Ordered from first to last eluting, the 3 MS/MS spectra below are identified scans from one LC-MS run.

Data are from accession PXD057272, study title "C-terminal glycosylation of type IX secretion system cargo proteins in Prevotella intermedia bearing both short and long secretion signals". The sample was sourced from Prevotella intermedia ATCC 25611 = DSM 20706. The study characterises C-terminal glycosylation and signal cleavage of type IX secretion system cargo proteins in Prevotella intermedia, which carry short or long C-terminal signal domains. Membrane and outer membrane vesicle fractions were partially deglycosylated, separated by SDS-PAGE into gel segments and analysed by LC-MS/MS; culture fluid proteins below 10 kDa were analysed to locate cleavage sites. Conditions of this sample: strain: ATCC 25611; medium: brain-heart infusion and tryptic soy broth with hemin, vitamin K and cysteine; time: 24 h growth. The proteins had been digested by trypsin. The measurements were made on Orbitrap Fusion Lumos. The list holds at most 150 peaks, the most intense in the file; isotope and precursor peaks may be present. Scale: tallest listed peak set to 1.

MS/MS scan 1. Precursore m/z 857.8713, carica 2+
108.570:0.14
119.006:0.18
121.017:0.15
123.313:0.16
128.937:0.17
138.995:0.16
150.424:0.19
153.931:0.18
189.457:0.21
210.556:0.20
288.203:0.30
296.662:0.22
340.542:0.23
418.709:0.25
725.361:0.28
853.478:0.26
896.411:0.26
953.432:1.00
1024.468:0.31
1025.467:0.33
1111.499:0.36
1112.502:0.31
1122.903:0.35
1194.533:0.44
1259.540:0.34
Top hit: VDGNAM[Oxidation]SAGGDGSYEIR (fairly high, 90%)
Annotated peaks:
y2	288.203
y8	896.411
y9	953.432
y10	1024.468
y11	1111.499
y12-CH4SO	1194.533
y10 iso1	1025.467
y11 iso1	1112.502

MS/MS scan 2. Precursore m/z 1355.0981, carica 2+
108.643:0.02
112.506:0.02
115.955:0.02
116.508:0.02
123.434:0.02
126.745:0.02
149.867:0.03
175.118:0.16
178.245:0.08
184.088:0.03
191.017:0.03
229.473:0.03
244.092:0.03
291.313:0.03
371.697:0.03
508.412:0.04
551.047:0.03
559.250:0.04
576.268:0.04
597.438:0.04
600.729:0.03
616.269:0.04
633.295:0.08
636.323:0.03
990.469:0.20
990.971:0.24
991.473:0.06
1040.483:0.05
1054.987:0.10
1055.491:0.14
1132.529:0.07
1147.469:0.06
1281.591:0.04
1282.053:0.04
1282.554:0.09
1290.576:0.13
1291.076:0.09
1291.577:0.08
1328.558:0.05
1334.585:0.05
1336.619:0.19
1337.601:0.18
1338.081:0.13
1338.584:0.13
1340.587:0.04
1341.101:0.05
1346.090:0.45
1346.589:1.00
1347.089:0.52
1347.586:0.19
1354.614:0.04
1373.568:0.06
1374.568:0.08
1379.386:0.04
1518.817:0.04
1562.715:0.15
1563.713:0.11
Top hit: ENNNEEGGFRPEGFGSNLQGGGSAER (fairly high, 90%)
Annotated peaks:
y1	175.118
y6	576.268
y7	633.295
y12	1132.529
y14	1336.619
y16	1562.715
y20²⁺	990.469
y21²⁺	1054.987
y25²⁺	1290.576
b2	244.092
b10	1147.469
b12	1373.568
y6-NH3	559.250
y7-NH3	616.269
y25-NH3²⁺	1282.053
prec-H2O²⁺	1346.090
prec-NH3²⁺	1346.589
y20²⁺ iso1	990.971
y20²⁺ iso2	991.473
y21²⁺ iso1	1055.491
y25-NH3²⁺ iso1	1282.554
y25²⁺ iso1	1291.076
y25²⁺ iso2	1291.577
prec-NH3²⁺ iso1	1347.089
prec-NH3²⁺ iso2	1347.586
b12 iso1	1374.568
y16 iso1	1563.713

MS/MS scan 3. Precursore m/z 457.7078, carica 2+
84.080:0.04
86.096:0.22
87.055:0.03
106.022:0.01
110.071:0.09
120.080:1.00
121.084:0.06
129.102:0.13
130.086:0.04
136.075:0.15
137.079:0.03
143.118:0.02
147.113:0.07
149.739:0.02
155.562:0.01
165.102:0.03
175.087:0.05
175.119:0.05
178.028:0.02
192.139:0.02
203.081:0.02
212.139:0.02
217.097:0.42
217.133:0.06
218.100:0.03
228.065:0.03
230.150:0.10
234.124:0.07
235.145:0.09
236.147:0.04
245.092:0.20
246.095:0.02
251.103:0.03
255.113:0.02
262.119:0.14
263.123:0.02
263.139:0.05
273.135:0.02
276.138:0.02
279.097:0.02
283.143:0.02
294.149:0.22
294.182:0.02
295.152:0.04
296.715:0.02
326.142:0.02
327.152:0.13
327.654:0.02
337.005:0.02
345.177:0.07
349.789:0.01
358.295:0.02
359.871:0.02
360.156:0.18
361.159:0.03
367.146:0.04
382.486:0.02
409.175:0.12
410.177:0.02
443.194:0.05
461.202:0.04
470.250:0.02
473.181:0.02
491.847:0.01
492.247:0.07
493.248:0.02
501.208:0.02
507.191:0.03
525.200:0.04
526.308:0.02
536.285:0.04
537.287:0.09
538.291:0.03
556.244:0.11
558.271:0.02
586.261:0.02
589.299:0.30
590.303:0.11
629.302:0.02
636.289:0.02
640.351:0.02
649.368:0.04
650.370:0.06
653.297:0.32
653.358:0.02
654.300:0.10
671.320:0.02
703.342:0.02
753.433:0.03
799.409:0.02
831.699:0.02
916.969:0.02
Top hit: FNPFDM[Oxidation]K (high, 99%)
Annotated peaks:
y1	147.113
y2	294.149
y3	409.175
y4	556.244
y5	653.297
y5²⁺	327.152
b2	262.119
y1-H2O	129.102
y1-NH3	130.086
y2-CH4SO	230.150
y2-H2O	276.138
y3-CH4SO	345.177
y4-CH4SO	492.247
y5-CH4SO	589.299
y5-CH4SO²⁺	295.152
y6-CH4SO	703.342
b2-NH3	245.092
a2	234.124
int PFD	360.156
int PFDM[Oxidation]	507.191
K-NH3 immonium	84.080
N immonium	87.055
F immonium	120.080
F immonium iso1	121.084
b2-NH3 iso1	246.095
b2 iso1	263.123
y5²⁺ iso1	327.654
int PFD iso1	361.159
y3 iso1	410.177
y4-CH4SO iso1	493.248
y5-CH4SO iso1	590.303
y5 iso1	654.300